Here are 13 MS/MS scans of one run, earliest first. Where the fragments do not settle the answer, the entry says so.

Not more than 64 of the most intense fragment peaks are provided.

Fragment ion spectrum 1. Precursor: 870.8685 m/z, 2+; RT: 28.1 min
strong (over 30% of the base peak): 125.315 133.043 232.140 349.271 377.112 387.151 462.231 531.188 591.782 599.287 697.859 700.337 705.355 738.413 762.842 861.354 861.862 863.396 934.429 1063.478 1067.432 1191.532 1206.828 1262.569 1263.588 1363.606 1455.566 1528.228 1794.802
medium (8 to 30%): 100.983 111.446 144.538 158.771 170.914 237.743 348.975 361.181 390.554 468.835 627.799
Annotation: 1191.532: y10, 1063.478: y9, 700.337: y6, 861.862: precursor-NH3++, 863.396: y7, 934.429: y8, 1262.569: y11, 462.231: y4, 133.043: Imm-C(cam), 599.287: y5, 232.140: y2, 861.354: precursor-H2O++, 1363.606: y12, 377.112: b3, 531.188: b5-H2O, 361.181: y3
Best match: SEC[Carbamidomethyl]TAQEAYTHTEGR at M+1
Confidence in the match: 99%
PTMs: carbamidomethylation on C3 | Formula: C69H106N22O29S | Bond coverage: 11 of 14

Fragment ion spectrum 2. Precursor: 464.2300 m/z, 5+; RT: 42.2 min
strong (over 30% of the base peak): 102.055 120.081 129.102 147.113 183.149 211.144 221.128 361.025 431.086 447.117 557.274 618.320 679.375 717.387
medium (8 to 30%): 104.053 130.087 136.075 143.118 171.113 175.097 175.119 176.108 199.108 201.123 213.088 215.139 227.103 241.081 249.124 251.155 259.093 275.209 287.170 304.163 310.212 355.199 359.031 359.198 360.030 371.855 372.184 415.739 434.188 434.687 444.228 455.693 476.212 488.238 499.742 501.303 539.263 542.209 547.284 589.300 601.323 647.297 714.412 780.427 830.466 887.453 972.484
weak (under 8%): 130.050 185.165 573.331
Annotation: 129.102: y1-H2O, 557.274: y10++, 102.055: Imm-E, 147.113: y1, 501.303: y4, 601.323: b5, 275.209: y2, 371.855: y10+++, 130.087: y1-NH3, 488.238: b4, 251.155: y4++, 887.453: y8, 714.412: b6, 499.742: y9-H2O++, 972.484: b8, 359.198: b3, 444.228: y8++
Best match: TKEEIIEEETPEGEEAPEKK at M+2
Confidence in the match: 99%
PTMs: none | Formula: C98H159N23O41 | Bond coverage: 10 of 19

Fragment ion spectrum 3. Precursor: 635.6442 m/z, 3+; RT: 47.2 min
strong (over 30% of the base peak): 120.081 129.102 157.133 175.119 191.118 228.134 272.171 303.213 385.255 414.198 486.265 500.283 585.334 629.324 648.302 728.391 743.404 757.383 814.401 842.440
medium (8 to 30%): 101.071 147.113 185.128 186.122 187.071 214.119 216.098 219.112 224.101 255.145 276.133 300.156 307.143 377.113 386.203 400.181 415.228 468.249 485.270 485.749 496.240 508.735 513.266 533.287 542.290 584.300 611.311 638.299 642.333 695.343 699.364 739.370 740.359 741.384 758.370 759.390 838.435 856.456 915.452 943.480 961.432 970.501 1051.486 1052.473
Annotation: 629.324: y5, 272.171: y2, 120.081: b3-H2O++, 585.334: b7, 385.255: y3, 728.391: y6, 842.440: y7, 814.401: b10, 500.283: y4, 486.265: b6, 175.119: y1, 228.134: int(AVG), 943.480: y8, 214.119: int(NV), 186.122: b2, 255.145: y2-NH3, 638.299: b14++, 961.432: b11, 611.311: y5-H2O, 216.098: int(TN), 415.228: b5, 377.113: int(GGDM[Oxidation])
Best match: KGASAAVGGDM[Oxidation]TNVEDIPR at M+1
Confidence in the match: 98%
PTMs: oxidation on M11 | Formula: C77H130N24O30S | Bond coverage: 13 of 18

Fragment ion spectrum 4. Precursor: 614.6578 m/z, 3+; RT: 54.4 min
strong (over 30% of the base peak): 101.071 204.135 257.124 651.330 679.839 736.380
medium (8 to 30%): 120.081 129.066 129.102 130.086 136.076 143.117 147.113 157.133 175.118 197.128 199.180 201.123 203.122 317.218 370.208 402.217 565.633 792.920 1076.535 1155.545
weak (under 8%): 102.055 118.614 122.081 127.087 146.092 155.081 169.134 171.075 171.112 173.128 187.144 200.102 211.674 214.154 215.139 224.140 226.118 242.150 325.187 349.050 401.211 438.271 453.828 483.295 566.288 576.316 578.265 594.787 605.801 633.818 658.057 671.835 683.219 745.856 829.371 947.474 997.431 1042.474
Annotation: 679.839: y12++, 101.071: a2, 257.124: b3, 736.380: y13++, 651.330: y11++, 204.135: y2, 129.066: b2, 129.102: y1-H2O, 792.920: y14++, 370.208: b4, 147.113: y1, 317.218: y3, 130.086: y1-NH3, 143.117: int(LG-CO), 1076.535: y9, 226.118: int(PQ), 214.154: int(QI-CO), 127.087: int(GP-CO), 102.055: Imm-E, 242.150: int(QI), 483.295: b5, 171.112: int(LG), 576.316: y5, 155.081: int(GP), 200.102: int(AQ)
Best match: GAQILGPQEQDKC[Carbamidomethyl]VLGK at M+1
Confidence in the match: 99%
PTMs: carbamidomethylation on C13 | Formula: C78H133N23O26S | Bond coverage: 10 of 16

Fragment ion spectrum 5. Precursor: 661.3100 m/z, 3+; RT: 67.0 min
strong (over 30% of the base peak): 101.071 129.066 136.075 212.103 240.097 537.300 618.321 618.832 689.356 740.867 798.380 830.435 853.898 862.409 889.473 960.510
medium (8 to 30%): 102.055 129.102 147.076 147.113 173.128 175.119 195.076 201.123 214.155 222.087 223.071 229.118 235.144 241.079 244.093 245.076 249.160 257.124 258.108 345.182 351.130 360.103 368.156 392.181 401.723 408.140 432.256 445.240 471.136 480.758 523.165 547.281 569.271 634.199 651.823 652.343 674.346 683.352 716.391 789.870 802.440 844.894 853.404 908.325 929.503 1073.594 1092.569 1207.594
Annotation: 240.097: b2-H2O, 136.075: Imm-Y, 689.356: y6, 960.510: y9, 889.473: y8, 853.898: y15-NH3++, 798.380: y14++, 618.321: y5, 862.409: y15++, 618.832: y11++, 740.867: y13++, 101.071: Imm-Q, 537.300: y10++, 480.758: y9++, 802.440: y7, 102.055: a1, 683.352: y12++, 445.240: y8++, 1073.594: y10, 432.256: y3, 853.404: y15-H2O++, 368.156: b3-H2O, 360.103: int(DDE), 258.108: b2, 245.076: int(DE), 674.346: y12-H2O++, 345.182: y6++, 201.123: int(SL), 547.281: y4, 523.165: int(DDEY), 244.093: int(QD), 241.079: b2-NH3, 908.325: b7, 408.140: int(DEY), 147.113: y1, 129.102: y1-H2O, 257.124: int(QQ), 401.723: y7++, 789.870: y14-NH3++, 173.128: int(SL-CO)
Best match: EQQDDEYLASLAADREK at M+1
Confidence in the match: 99%
PTMs: none | Formula: C82H129N23O34 | Bond coverage: 14 of 16

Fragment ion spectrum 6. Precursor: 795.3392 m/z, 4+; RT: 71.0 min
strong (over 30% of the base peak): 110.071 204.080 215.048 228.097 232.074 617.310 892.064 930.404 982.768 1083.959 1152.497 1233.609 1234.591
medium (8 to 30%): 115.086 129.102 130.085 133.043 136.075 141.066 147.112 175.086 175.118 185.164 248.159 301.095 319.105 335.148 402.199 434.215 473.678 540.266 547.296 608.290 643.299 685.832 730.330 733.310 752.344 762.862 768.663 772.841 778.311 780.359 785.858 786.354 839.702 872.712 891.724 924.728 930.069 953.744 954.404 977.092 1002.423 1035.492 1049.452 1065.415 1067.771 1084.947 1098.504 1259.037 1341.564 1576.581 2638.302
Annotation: 232.074: b2, 1233.609: y11, 892.064: y23+++, 930.404: y24+++, 204.080: a2, 1152.497: y19++, 110.071: Imm-H, 617.310: y11++, 1083.959: y18++, 547.296: y4, 768.663: y19+++, 175.118: y1, 319.105: b3, 136.075: Imm-Y, 301.095: b3-H2O, 1002.423: y17++, 434.215: y3, 685.832: y12++, 335.148: y2, 1035.492: y9, 133.043: Imm-C(cam)
Best match: AC[Carbamidomethyl]SADGVN[Deamidated]VHYMEDEEHPTGTC[Carbamidomethyl]AVLVC[Carbamidomethyl]R
Confidence in the match: 50%
Next best: AC[Carbamidomethyl]SADGVNVHYMEDEEHPTGTC[Carbamidomethyl]AVLVC[Carbamidomethyl]R at M+1 [40%]
Either deamidation, or the instrument picked a heavier isotope.

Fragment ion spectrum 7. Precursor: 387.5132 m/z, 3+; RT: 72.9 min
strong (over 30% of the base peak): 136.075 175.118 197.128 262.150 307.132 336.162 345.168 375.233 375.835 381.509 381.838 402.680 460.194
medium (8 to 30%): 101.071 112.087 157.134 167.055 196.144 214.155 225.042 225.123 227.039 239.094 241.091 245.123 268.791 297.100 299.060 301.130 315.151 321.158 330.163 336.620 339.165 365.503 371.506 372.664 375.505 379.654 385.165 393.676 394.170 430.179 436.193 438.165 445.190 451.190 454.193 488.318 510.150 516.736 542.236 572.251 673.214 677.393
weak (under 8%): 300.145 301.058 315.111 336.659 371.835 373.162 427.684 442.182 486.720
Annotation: 381.838: precursor-NH3+++, 381.509: precursor-H2O+++, 402.680: y6++, 307.132: y7+++, 175.118: y1, 460.194: y7++, 375.233: y3, 136.075: Imm-Y, 262.150: y2, 268.791: y6+++, 516.736: y8++, 225.123: b2-NH3, 673.214: b5, 393.676: y6-H2O++, 510.150: b4, 394.170: y6-NH3++, 112.087: Imm-R-NH3, 488.318: y4, 451.190: y7-H2O++, 339.165: b3-H2O, 214.155: a2, 101.071: a1, 245.123: y2-NH3
Best match: QLDDYLLSR and a calcium ion in place of two protons (+37.947 Da), position not fixed by the fragments
Confidence in the match: 90%

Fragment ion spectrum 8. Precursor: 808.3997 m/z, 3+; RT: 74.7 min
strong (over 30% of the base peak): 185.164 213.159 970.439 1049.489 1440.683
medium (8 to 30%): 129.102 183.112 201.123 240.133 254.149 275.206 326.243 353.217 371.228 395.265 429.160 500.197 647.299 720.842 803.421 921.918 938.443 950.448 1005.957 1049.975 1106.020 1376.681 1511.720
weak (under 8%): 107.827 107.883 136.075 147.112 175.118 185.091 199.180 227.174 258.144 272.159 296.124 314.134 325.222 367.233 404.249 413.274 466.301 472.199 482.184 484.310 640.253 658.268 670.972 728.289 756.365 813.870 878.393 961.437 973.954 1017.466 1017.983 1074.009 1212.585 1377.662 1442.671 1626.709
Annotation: 1440.683: y13, 647.299: y12++, 720.842: y13++, 1376.681: y13-CH4SO, 1511.720: y14, 756.365: y14++, 199.180: a2, 813.870: y15++, 227.174: b2, 175.118: y1
Best match: ILSPDRNDAFAM[Oxidation]GDKTPDSSIR at M+1
Confidence in the match: 25%
Next best: something unlisted [75%]

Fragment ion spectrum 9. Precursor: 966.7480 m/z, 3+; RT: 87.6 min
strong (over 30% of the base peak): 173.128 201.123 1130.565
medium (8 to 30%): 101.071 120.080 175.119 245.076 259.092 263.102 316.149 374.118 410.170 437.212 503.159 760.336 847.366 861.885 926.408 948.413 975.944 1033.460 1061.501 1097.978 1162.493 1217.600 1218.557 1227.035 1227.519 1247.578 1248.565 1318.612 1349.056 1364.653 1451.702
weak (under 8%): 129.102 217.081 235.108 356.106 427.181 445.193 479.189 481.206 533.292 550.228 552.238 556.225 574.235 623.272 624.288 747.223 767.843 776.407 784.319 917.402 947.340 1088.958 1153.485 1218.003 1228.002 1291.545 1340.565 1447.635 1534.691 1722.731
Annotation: 173.128: a2, 201.123: b2, 1349.056: y23++, 926.408: y16++, 948.413: y8, 1061.501: y9, 316.149: b3, 245.076: int(DE), 1097.978: y19++, 1033.460: y18++, 861.885: y15++, 374.118: int(DEE), 975.944: y17++, 1247.578: y10, 847.366: y7, 1162.493: y20++, 175.119: y1, 1227.035: y21++, 120.080: Imm-F, 1318.612: y11, 437.212: y3, 263.102: int(DF), 503.159: int(DEEE), 259.092: int(EE), 760.336: y6, 623.272: y5, 1534.691: y13, 574.235: b5, 445.193: b4, 917.402: y16-H2O++, 1291.545: y22++, 217.081: int(ES), 556.225: b5-H2O, 624.288: y10++, 235.108: int(DF-CO), 1153.485: y20-H2O++, 356.106: int(DEE-H2O), 767.843: y13++, 1447.635: y12, 947.340: b8, 1218.003: y21-H2O++, 552.238: y4, 427.181: b4-H2O, 1088.958: y19-H2O++
Best match: TVDEEEEDVESTSEAWLTSHADFDR at M+1
Confidence in the match: 99%
PTMs: none | Formula: C121H177N31O52 | Bond coverage: 21 of 24

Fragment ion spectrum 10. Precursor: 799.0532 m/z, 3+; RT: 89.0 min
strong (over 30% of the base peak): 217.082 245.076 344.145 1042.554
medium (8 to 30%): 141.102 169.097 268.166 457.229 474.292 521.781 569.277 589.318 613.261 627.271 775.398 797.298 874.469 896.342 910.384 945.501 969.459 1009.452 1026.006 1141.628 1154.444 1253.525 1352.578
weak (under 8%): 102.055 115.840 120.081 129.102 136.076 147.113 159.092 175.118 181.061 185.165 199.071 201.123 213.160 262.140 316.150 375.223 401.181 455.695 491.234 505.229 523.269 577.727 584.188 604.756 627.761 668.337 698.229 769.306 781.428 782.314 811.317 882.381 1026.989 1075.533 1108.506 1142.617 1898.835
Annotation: 245.076: b2, 1042.554: y9, 344.145: b3, 217.082: a2, 521.781: y9++, 1253.525: b11, 775.398: y6, 1026.006: y18++, 169.097: int(PA), 1154.444: b10, 969.459: y17++, 1352.578: b12, 874.469: y7, 1141.628: y10, 268.166: int(VPA), 141.102: int(PA-CO), 457.229: b4, 474.292: y4, 589.318: y5, 945.501: y8, 627.271: b11++, 147.113: y1, 1075.533: y19++, 577.727: b10++, 262.140: y2, 668.337: int(PAVWDV), 375.223: y3, 401.181: int(VWD), 185.165: int(VI-CO), 129.102: y1-H2O, 102.055: Imm-E, 213.160: int(VI), 316.150: a3, 159.092: Imm-W
Best match: DEVINC[Carbamidomethyl]DGHNVVPAVWDVLDK at M+1
Confidence in the match: 99%
PTMs: carbamidomethylation on C6 | Formula: C104H160N28O35S | Bond coverage: 14 of 20

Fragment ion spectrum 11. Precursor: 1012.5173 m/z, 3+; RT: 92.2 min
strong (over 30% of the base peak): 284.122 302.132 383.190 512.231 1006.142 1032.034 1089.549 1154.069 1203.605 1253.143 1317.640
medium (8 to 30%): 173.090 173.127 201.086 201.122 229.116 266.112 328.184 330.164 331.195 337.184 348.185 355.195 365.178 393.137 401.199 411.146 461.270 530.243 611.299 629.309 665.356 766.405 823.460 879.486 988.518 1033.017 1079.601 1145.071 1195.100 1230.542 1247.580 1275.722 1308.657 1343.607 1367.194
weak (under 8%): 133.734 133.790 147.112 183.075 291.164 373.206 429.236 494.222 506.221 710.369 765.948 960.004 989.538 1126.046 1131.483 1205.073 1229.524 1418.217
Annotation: 1203.605: y24++, 1154.069: y23++, 1253.143: y25++, 1089.549: y22++, 1032.034: y21++, 383.190: b4-H2O, 512.231: b5-H2O, 284.122: b3-H2O, 302.132: b3, 611.299: b6-H2O, 988.518: y20++, 766.405: y8, 530.243: b5, 348.185: y4, 1275.722: y13, 229.116: int(VE), 629.309: b6, 879.486: y9, 401.199: b4, 1367.194: y27++, 823.460: y16++, 1079.601: y11, 201.086: b2, 665.356: y7, 201.122: int(TV), 330.164: int(TVE), 1145.071: y23-H2O++, 328.184: int(VEV), 173.127: int(TV-CO), 461.270: y5, 173.090: a2, 1308.657: y26-H2O++, 710.369: b7-H2O, 1205.073: b24-H2O++, 373.206: a4, 291.164: y3, 1126.046: b22-H2O++, 765.948: y15++, 960.004: y19++, 183.075: b2-H2O, 147.112: y1
Best match: EATVEVVEDSGSADDRVPVTVITGFLGSGK at M+1
Confidence in the match: 99%
PTMs: none | Formula: C130H212N34O49 | Bond coverage: 21 of 29

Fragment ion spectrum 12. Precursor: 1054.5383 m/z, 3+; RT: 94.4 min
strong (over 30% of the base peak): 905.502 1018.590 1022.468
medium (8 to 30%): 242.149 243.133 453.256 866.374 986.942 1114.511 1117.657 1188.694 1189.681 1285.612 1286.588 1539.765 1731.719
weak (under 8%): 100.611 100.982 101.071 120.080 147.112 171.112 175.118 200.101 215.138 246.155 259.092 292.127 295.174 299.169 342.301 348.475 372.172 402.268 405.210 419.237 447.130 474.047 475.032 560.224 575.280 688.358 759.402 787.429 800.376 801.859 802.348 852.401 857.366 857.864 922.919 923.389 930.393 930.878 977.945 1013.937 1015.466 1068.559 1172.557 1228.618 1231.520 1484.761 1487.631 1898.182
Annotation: 905.502: y9, 1018.590: y10, 1022.468: b18++, 1117.657: y11, 1188.694: y12, 866.374: b15++, 243.133: b2, 1285.612: b11, 986.942: b17++, 453.256: y9++, 242.149: int(LQ), 922.919: b16++, 857.864: b15-NH3++, 215.138: a2, 575.280: int(PTAAYA), 101.071: Imm-Q, 200.101: int(QA), 372.172: b3, 857.366: b15-H2O++, 801.859: b14++, 299.169: int(QAV), 447.130: int(SDDE), 977.945: b17-H2O++, 402.268: y4, 259.092: int(EE), 171.112: int(GL), 147.112: y1
Best match: IEEESEGLRELSDDELQAVLPTAAYALAK at M+1
Confidence in the match: 90%
PTMs: none | Formula: C137H222N34O51 | Bond coverage: 12 of 28

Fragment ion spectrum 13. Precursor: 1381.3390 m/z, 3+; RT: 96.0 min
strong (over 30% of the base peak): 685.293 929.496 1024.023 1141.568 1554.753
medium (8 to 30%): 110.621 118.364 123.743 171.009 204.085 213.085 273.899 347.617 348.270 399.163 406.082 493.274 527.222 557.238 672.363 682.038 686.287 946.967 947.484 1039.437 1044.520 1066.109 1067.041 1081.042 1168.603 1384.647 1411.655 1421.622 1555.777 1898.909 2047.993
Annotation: 1024.023: y20++, 1141.568: y11, 685.293: b6, 929.496: y9, 1554.753: y15, 1039.437: b10, 1384.647: y13, 527.222: int(PDWQ), 493.274: int(PGPQI), 946.967: y18++, 1081.042: y21++, 213.085: int(PD), 1421.622: b14, 1044.520: y10, 399.163: int(PDW), 672.363: y6, 557.238: b5
Best match: ASPDWQPEGAPVGEWVGFANPGPQIGINEPN[Deamidated]GTVRPDVSV
Confidence in the match: 90%
PTMs: deamidation on N31 | Formula: C185H273N49O60 | Mass error: +3.2 ppm | Bond coverage: 13 of 39

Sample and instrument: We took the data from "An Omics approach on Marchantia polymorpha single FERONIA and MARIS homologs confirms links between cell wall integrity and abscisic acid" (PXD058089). Organism of origin: Marchantia polymorpha. Sample conditions: run type: fraction series; material: thallus with rhizoids; pooled conditions: Tak-1, Tak-2, Mpfer-1, Mpmri-1; extract: strong cation exchange fractionation; fraction: SCX fraction 6. The sample was digested using trypsin. Measured on Q Exactive Plus (HCD).